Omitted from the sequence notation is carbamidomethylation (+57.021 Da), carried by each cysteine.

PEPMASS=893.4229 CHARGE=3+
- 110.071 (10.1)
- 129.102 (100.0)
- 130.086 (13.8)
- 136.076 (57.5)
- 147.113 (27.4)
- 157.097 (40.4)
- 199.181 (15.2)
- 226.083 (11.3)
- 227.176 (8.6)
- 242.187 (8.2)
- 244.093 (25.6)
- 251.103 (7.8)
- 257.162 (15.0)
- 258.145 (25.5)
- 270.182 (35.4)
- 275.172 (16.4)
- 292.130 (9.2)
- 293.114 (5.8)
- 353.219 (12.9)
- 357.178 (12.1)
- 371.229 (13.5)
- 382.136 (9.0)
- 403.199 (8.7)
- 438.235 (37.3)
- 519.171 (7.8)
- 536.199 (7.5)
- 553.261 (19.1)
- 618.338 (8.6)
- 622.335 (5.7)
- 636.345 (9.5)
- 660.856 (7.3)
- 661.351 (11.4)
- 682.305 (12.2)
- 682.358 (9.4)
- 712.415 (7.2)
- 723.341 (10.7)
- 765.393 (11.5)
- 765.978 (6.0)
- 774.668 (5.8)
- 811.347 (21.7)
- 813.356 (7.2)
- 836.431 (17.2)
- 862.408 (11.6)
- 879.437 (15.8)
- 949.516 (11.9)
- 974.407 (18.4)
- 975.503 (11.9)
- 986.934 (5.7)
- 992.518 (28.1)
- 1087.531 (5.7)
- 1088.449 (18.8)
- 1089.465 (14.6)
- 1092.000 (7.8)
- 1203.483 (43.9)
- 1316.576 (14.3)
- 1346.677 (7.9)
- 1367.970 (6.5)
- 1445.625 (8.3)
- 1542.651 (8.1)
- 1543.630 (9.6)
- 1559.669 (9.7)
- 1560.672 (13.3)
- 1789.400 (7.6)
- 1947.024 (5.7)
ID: LLTQHENIK(ac)NEIDNYEEDYQK [90%]; alternatively (ac)-LLTQHENIKNEIDNYEEDYQK [5%]
Calculated monoisotopic mass: 2677.2508 Da
Intensity explained: 62%
From protein: Spectrin beta chain, non-erythrocytic 1 (SPTBN1, Q01082)
Protein positions: 1100-1120
Species: Homo sapiens
Neutral mass: 2677.247 Da
Order taken from the database: T3-N7
Peak annotations for the leading candidate: 147.11: y1; 275.17: y2; 438.24: y3; 553.26: y4; 682.31: y5; 811.35: y6; 974.41: y7; 1088.45: y8; 1203.48: y9; 1316.58: y10; 1445.63: y11; 1559.67: y12; 227.18: b2; 836.43: b7; 949.52: b8; 129.10: y1-H2O; 130.09: y1-NH3; 257.16: y2-H2O; 258.15: y2-NH3; 1542.65: y12-NH3; 199.18: a2; 226.08: internal-EN-H2O; 244.09: internal-EN; 292.13: internal-YQ; 293.11: internal-YE; 357.18: internal-ENI; 536.20: internal-NYEE; 110.07: imm H; 136.08: imm Y; 1560.67: y12 13C

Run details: Sample organism: Homo sapiens. Conditions of this sample: clinical group: histologically normal; time: adult; material: frontal cortex; extract: basic reversed-phase peptide fractionation; method: basic reversed-phase fractionation, LTQ Orbitrap Elite; fraction: 03. The peptides result from digestion with trypsin. Fragmentation type: HCD.